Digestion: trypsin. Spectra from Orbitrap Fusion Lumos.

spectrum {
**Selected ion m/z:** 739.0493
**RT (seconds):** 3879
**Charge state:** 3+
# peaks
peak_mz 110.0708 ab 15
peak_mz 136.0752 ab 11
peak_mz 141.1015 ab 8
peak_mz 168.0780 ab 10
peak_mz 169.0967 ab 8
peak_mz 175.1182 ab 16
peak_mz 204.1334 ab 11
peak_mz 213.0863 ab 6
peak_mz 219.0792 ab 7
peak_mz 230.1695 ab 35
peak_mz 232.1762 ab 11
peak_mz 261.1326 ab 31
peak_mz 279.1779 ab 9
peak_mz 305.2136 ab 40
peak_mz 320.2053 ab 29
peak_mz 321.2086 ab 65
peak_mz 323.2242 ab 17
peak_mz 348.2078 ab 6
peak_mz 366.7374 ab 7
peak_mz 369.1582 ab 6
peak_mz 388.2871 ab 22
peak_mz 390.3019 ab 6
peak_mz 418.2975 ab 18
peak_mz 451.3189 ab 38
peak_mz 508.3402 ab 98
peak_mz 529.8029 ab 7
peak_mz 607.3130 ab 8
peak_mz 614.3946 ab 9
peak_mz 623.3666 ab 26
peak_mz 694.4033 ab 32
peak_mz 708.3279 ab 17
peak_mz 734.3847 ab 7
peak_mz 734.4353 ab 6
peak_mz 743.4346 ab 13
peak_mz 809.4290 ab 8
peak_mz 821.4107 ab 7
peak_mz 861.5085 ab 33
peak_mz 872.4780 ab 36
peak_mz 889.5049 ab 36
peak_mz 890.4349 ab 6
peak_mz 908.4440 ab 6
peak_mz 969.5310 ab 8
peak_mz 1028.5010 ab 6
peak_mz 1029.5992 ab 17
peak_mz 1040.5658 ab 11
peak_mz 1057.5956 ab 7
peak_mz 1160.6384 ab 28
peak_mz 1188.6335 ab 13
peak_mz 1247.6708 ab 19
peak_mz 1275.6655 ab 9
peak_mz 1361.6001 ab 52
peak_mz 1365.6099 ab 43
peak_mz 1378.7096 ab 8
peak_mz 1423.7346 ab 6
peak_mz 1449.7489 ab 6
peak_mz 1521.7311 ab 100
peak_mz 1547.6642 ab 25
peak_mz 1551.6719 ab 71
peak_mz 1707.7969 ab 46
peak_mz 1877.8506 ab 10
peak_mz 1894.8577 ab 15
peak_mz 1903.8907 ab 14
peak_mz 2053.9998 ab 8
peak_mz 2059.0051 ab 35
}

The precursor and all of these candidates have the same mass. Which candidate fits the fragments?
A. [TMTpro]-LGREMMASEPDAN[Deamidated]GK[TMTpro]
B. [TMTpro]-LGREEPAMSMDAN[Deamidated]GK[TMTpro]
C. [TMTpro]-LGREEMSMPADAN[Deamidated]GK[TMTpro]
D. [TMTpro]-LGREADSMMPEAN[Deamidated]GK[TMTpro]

Answer: B
Tally of matched b and y ions: 8 for A, 12 for B, 9 for C and 7 for D.

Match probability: 99%
Interpreted peaks: y(1) = 451.32; y(2) = 508.34; y(3) = 623.37; y(4) = 694.40; y(5) = 809.43; b(1) = 418.30; b(5) = 889.50; b(7) = 1057.60; b(8) = 1188.63; b(9) = 1275.67; b(11) = 1521.73; b(13) = 1707.80; b(3)-NH3 = 614.39; b(4)-NH3 = 743.43; b(5)-NH3 = 872.48; b(6)-NH3 = 969.53; b(7)-NH3 = 1040.57; a(1) = 390.30; a(5) = 861.51; a(7) = 1029.60; a(8) = 1160.64; a(9) = 1247.67; tag ion = 305.21